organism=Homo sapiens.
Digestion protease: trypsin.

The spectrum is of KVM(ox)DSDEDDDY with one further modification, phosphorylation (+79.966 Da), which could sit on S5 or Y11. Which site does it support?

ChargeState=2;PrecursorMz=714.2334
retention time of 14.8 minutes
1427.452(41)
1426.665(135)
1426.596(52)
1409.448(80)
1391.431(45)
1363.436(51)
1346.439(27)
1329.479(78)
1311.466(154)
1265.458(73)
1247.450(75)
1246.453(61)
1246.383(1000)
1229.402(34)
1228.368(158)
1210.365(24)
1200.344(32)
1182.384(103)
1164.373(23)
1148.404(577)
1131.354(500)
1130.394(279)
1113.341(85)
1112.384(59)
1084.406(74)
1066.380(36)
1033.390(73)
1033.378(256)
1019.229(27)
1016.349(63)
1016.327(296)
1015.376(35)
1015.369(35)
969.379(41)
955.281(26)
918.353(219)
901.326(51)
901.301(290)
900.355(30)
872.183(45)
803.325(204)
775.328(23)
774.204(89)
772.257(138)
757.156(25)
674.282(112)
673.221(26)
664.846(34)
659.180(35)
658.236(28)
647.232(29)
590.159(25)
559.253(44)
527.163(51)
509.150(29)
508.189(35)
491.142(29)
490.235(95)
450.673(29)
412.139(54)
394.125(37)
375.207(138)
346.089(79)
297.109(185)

Localized to S5: KVM(ox)DS(ph)DEDDDY. Localization to S5 is in line with b8 at 1016.327, b9 at 1131.354 and b10 at 1246.383; localization to Y11 is not.

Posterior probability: 0.99
Fragment assignments: 297.109 [y2 +DY], 412.139 [y3 +D], 527.163 [y4 +D], 375.207 [b3 +KVM(ox)], 490.235 [b4 +D], 772.257 [b6 +S(ph)D], 901.301 [b7 +E], 1016.327 [b8 +D], 1131.354 [b9 +D], 1246.383 [b10 +D], 394.125 [y3-H2O], 509.150 [y4-H2O], 955.281 [y8-H3PO4], 559.253 [b5-H3PO4], 674.282 [b6-H3PO4], 803.325 [b7-H3PO4], 918.353 [b8-H3PO4], 1033.378 [b9-H3PO4], 1113.341 [b9-H2O], 1148.404 [b10-H3PO4], 1182.384 [b10-CH4SO], 1228.368 [b10-H2O], 1427.452 [precursor], 346.089 [int DDD]